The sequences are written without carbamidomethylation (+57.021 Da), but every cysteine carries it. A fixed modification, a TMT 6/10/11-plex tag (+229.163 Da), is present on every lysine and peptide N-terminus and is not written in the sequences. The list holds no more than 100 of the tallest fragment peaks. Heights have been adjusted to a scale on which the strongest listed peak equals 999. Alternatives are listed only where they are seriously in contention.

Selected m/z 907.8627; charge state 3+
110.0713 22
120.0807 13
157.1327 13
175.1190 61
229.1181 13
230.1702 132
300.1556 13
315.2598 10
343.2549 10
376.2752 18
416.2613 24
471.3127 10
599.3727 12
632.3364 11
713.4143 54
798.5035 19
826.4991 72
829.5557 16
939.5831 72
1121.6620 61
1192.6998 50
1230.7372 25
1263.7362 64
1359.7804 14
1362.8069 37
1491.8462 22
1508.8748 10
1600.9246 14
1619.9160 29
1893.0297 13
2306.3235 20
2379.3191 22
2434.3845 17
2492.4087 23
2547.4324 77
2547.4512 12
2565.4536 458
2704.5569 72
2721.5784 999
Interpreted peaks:
175.12 y1
416.26 y3
632.34 y5
1230.74 y8
1359.78 y9
1600.92 y12
1893.03 y14
2379.32 y16
343.25 b1
829.56 b3
1121.66 b5
1192.70 b6
1263.74 b7
1362.81 b8
1491.85 b9
1619.92 b10
2306.32 b14
2434.38 b15
2547.45 b16
315.26 a1
2721.58 precursor
300.16 int AVE
230.17 tag ion
Leading candidate: LKEYEAAVEQLKSEQIR - 0.99
PTMs: only the fixed ones
Monoisotopic mass: 2720.5681 Da
Mass error: -0.7 ppm
Intensity explained: 64%
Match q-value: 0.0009

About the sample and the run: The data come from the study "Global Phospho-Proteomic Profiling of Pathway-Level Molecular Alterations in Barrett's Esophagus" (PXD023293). The material is from Homo sapiens. Conditions of this sample: material: esophageal biopsy; multiplexed: Barrett's esophagus, paired adjacent normal and non-Barrett's control biopsies. Proteins were cut into peptides with trypsin. The mass spectrometer used for acquisition was Q Exactive HF-X. Where isotope peaks gave a fragment's charge, it was converted to its singly charged m/z.